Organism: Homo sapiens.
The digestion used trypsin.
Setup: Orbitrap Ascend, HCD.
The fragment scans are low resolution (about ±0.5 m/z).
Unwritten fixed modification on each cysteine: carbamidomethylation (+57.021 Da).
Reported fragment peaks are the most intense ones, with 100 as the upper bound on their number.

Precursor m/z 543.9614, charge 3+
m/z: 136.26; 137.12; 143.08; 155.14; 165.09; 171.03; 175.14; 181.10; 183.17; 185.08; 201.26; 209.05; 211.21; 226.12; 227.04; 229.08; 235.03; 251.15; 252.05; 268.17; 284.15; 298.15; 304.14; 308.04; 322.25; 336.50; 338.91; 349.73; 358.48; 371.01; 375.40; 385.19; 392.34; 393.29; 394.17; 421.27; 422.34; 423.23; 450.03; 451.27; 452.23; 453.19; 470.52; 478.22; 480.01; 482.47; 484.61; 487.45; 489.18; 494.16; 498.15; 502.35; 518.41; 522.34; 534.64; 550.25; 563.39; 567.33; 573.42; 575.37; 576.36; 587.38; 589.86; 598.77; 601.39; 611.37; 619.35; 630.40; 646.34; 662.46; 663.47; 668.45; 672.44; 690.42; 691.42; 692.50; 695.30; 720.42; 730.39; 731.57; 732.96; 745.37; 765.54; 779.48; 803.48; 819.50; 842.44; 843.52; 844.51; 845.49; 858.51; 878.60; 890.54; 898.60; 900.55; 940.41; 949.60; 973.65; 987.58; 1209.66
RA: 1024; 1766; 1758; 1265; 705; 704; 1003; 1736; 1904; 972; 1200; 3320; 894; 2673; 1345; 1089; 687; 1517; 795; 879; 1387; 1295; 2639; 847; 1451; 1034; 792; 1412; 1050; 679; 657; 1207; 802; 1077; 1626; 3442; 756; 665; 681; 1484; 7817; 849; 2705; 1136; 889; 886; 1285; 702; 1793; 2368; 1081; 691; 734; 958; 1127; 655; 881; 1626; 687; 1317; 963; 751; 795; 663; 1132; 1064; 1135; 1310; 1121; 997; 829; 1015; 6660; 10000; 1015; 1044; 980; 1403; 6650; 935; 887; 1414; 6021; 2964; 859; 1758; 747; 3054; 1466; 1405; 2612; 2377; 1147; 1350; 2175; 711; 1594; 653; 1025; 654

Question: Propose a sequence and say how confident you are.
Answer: AVLHPTAPLYDPEAK[Label:13C(6)15N(2)] [0.99]

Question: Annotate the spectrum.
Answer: y1-H2O (137.12), y1 (155.14), b2 (171.03), b4++ (211.21), y2 (226.12), b3 or y5++ (284.15), a4 (393.29), b8++ (394.17), b4 (421.27), b9++ (451.27), y4 (452.23), y4 isotope (453.19), y13+++ (487.45), b5 (518.41), y5-NH3 (550.25), y5 (567.33), b11++ (589.86), b6-H2O (601.39), b6 (619.35), b7-H2O (672.44), b7 (690.42), b7 isotope (691.42), y6 (730.39), y6 isotope (731.57), y7 (843.52), y7 isotope (844.51), b9 (900.55), y8 (940.41), y11 (1209.66)

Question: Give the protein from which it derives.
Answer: Mitochondrial Rho GTPase 2 (RHOT2, Q8IXI1), residues 165 to 179.

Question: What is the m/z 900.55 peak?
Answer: You are looking at b9 at m/z 900.55, which corresponds to the first 9 residues (AVLHPTAPL), charge 1+.

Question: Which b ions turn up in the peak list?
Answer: b2, b4, b5, b6, b7, b8, b9 and b11.

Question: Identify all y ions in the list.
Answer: y1, y2, y4, y5, y6, y7, y8, y11 and y13.